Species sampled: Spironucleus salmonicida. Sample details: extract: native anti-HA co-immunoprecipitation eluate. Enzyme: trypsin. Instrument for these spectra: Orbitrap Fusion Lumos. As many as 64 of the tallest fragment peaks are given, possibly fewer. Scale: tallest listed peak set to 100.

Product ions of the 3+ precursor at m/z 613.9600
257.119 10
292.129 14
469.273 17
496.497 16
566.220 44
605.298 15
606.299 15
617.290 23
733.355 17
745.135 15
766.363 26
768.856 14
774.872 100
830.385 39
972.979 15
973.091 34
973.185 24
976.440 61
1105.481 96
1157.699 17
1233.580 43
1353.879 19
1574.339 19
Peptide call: YQAMLKENEQQSQSR, probability 90%
Mods: none | Formula: C75H122N24O28S | Monoisotopic mass: 1838.8581 Da | Intensity explained: 63% | Bonds covered: 6 of 14 | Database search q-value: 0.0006 | Neutral mass: 1838.858 Da | Residues the ladder does not order: Y1-Q2, A3-L5, N8-E9, Q11-R15
Marked peaks:
605.298 y5
733.355 y6 +Q
976.440 y8 +NE
1105.481 y9 +E
1233.580 y10 +K
617.290 y10++
774.872 y13++ +AML
292.129 b2 +YQ
766.363 y13-NH3++
830.385 y14-NH3++